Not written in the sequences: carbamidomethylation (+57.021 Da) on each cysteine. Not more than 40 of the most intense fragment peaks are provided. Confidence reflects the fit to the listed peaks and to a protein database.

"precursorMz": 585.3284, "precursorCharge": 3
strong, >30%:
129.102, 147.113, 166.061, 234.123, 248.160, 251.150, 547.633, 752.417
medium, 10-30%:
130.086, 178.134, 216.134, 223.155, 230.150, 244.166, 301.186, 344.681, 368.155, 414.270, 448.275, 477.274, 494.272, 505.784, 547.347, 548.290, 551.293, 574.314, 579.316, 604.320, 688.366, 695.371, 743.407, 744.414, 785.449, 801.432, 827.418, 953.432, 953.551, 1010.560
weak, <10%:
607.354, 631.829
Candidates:
#1 LHKLDHGPATHVTVTK, 0.99
Modified residues: none; Molecular formula: C78H128N24O22; Theoretical neutral mass: 1752.9635 Da; Precursor neutral mass: 1752.963 Da; Order not shown by the fragments: P8-A9, T10-H11, T13-V14
What each peak is: 129.102 (y1-H2O), 130.086 (y1-NH3), 147.113 (y1), 223.155 (a2), 230.150 (y2-H2O), 248.160 (y2), 251.150 (b2), 448.275 (y4), 477.274 (y9^2), 494.272 (int(HKLD)), 505.784 (y10^2), 547.347 (y5), 547.633 (y15^3), 574.314 (y11^2), 604.320 (b11^2), 607.354 (b5), 631.829 (y12^2), 688.366 (y13^2), 695.371 (b13-H2O^2), 743.407 (y14-H2O^2), 744.414 (b6), 752.417 (y14^2), 785.449 (y7), 801.432 (b7), 1010.560 (y10)

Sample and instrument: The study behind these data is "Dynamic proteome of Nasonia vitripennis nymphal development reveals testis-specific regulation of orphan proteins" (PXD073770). Organism(s): Nasonia vitripennis. Digested with trypsin. Run on Q Exactive HF.